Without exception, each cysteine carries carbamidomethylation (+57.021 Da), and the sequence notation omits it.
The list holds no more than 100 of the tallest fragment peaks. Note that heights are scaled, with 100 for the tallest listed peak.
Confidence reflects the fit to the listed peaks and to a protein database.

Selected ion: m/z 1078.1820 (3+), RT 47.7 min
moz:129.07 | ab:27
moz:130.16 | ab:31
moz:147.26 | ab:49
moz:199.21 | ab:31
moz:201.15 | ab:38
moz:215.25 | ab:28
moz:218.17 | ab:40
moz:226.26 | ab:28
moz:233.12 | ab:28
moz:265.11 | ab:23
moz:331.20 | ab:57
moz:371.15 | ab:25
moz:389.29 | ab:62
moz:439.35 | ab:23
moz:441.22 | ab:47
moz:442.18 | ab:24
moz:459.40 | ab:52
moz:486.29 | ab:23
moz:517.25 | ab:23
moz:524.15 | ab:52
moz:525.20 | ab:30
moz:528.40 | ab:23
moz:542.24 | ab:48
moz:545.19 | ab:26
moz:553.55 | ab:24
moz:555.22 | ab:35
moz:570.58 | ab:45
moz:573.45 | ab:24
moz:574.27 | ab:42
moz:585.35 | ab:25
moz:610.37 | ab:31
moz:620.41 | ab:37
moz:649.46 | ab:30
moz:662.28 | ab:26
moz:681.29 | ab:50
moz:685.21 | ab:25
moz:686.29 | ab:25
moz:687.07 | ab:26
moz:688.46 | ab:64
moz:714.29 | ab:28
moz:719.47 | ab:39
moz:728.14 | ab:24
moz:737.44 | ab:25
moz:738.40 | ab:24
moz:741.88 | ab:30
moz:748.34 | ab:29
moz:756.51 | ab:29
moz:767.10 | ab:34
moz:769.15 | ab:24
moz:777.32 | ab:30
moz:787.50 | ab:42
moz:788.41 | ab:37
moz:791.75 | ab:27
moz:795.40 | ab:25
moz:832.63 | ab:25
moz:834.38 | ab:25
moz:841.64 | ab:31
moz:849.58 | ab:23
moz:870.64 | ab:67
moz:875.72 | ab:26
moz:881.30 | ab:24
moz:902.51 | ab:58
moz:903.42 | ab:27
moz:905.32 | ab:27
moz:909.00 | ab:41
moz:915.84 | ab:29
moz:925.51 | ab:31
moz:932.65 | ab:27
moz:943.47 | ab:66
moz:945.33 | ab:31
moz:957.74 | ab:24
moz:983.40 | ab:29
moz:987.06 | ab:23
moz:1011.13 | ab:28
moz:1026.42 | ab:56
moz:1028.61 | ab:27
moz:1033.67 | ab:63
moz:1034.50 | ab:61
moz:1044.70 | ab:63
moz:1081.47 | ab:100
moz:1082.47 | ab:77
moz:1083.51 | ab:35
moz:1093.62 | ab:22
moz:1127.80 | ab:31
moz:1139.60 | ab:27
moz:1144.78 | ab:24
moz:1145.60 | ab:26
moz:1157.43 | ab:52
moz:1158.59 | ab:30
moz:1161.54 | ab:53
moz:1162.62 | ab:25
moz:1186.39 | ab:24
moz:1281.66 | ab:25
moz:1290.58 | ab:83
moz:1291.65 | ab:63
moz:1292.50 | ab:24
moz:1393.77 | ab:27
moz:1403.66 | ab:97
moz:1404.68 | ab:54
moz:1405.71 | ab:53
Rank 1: M[Oxidation]LQGPDGDITITNDGATILEQMDVDNQIAK, 0.99
Modified residues: oxidation on M1 | Error: -1.0 ppm | Bond coverage: 15 of 29 | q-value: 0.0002 | Species: Arabidopsis thaliana | Precursor neutral mass: 3231.524 Da
Explained peaks:
y1-18: 129.07
y1: 147.26
y2: 218.17
a2: 233.12
y3: 331.20
b3-18: 371.15
b3: 389.29
y4: 459.40
y5: 573.45
y6: 688.46
y7: 787.50
y8: 902.51
y8 iso1: 903.42
b18^2+: 915.84
b9: 943.47
y9: 1033.67
b10: 1044.70
b11-18: 1139.60
y21^2+: 1145.60
b11 or b22-18^2+: 1157.43
y10: 1161.54
y10 iso1: 1162.62
y11: 1290.58
y11 iso1: 1291.65
y12: 1403.66
y12 iso1: 1404.68

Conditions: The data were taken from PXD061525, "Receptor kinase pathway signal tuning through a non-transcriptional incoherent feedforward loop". Sample source (organism): Arabidopsis thaliana. Sample details: treatment: mock; material: seedlings; time: 2 h treatment; extract: anti-GFP immunoprecipitate, MAKR5 gel band 60-100 kDa. Digestion of the proteins employed trypsin. The data come from Orbitrap Fusion. MS2 resolution: low (0.5 m/z tolerance).